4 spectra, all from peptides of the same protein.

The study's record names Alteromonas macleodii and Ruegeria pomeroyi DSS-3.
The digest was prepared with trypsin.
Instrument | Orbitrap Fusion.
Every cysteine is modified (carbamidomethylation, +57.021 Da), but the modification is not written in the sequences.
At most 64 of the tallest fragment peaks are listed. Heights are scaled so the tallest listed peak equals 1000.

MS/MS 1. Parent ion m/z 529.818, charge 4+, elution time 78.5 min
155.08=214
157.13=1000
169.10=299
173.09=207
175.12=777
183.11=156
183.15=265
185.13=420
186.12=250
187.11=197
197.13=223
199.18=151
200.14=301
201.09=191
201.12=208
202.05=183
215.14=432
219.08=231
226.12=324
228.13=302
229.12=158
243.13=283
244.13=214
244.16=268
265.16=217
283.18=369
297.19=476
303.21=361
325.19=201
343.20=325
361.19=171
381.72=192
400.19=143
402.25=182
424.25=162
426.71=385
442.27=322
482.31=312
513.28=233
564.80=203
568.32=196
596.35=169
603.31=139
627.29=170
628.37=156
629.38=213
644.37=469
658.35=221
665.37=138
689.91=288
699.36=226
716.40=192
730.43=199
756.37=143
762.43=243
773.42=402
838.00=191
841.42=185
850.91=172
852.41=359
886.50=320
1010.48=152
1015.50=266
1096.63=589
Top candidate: VDKVPAKPGKPILEIENLR (confidence 0.99)
Peak identities: y1 at 175.12, a2 at 187.11, int(KPG) at 283.18, int(PAK) at 297.19, b3-H2O at 325.19, b3 at 343.20, y3 at 402.25, b4-H2O at 424.25, b4 at 442.27, y4-H2O at 513.28, y5 at 644.37, y12²⁺ at 689.91, y6 at 773.42, y15²⁺ at 838.00, y7 at 886.50, y9 at 1096.63

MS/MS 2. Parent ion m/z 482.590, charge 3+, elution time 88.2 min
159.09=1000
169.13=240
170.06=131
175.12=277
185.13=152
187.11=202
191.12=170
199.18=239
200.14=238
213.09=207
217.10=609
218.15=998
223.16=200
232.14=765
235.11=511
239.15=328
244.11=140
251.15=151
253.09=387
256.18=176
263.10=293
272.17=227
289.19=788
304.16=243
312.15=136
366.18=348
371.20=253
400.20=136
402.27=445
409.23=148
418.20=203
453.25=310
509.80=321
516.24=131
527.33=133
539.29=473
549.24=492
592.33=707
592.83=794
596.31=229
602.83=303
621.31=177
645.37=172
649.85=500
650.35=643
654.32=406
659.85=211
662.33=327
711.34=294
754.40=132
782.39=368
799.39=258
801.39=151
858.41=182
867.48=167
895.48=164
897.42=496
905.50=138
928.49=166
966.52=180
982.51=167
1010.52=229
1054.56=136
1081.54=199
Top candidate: FDVRPADGWLAAK (confidence 0.99)
Peak identities: imm(W) at 159.09, y2-H2O at 200.14, y2 at 218.15, a2 at 235.11, b2 at 263.10, y3 at 289.19, int(DVR) at 371.20, y4 at 402.27, y11²⁺ at 592.33, y11²⁺ iso1 at 592.83, y6 at 645.37, y12²⁺ at 649.85, y12²⁺ iso1 at 650.35, b7 at 801.39, b8 at 858.41, y9 at 928.49

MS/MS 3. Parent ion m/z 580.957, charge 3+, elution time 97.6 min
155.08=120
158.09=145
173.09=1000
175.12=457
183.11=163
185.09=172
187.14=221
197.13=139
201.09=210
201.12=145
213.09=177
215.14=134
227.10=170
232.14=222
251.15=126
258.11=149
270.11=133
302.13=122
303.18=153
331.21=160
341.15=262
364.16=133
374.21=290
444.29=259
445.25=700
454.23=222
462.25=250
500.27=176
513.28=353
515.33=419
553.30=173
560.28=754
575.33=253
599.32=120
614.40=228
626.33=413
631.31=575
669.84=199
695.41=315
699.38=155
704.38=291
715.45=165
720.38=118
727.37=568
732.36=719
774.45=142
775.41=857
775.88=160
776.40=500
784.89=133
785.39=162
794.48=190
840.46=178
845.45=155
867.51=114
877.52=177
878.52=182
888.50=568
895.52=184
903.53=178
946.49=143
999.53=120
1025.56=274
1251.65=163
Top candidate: TAETSPEHLAELMVGR (confidence 0.99)
Peak identities: b2-H2O at 155.08, y1-NH3 at 158.09, b2 at 173.09, y1 at 175.12, int(SP) at 185.09, int(AE) at 201.09, int(PE) at 227.10, y2 at 232.14, int(HL) at 251.15, b3 at 302.13, y3 at 331.21, int(PEH) at 364.16, y4 at 462.25, y9²⁺ at 513.28, y5 at 575.33, y11²⁺ at 626.33, y12²⁺ at 669.84, y6 at 704.38, y7 at 775.41, y14-H2O²⁺ at 775.88, y14²⁺ at 784.89, y14²⁺ iso1 at 785.39, y8 at 888.50, y9 at 1025.56, y11 at 1251.65
Further peaks fit a co-eluting peptide: KLPDGALVTLTADAAAGR, 3+, precursor 580.66. Ions: y3 at 303.18, y4 at 374.21, y5 at 445.25, y6 at 560.28, y7 at 631.31, b7 at 695.41, y8 at 732.36, b8 at 794.48, y9 at 845.45, b9 at 895.52, y10 at 946.49

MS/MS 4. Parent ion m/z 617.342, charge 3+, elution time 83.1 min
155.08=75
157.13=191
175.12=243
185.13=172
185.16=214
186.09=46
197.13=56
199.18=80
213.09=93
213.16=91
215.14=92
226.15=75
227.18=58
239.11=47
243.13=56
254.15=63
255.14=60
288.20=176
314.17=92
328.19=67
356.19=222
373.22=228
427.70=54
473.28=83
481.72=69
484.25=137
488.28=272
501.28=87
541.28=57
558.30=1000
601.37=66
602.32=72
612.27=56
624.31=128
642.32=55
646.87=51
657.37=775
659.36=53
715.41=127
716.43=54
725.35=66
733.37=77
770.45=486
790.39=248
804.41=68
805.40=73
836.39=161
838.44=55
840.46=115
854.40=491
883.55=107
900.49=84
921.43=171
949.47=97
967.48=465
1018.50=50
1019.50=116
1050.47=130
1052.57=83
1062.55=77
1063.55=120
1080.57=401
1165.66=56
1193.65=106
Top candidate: EIERNPDLLLVGQPTR (confidence 0.99)
Peak identities: y1 at 175.12, int(LV-CO) at 185.16, int(GQ) at 186.09, int(LL-CO) at 199.18, int(PD) at 213.09, int(LV) at 213.16, a2 at 215.14, int(LL) at 227.18, b2 at 243.13, y3-NH3 at 356.19, y3 at 373.22, b7²⁺ at 427.70, b8²⁺ at 484.25, y4 at 501.28, y5 at 558.30, b5-H2O at 624.31, b5 at 642.32, b11²⁺ at 646.87, y6 at 657.37, y7 at 770.45, b7-H2O at 836.39, b7 at 854.40, b8-H2O at 949.47, b8 at 967.48, a9 at 1052.57, b9-H2O at 1062.55, b9 at 1080.57, a10 at 1165.66, b10 at 1193.65

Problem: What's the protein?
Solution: Sugar ABC transporter, ATP-binding protein (SPO0378, Q5LXG3, Ruegeria pomeroyi).

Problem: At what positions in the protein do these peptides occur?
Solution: TAETSPEHLAELMVGR (225-240), VDKVPAKPGKPILEIENLR (246-264), FDVRPADGWLAAK (392-404), EIERNPDLLLVGQPTR (419-434).

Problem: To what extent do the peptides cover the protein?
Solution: 13% of the sequence (64 out of 509 residues).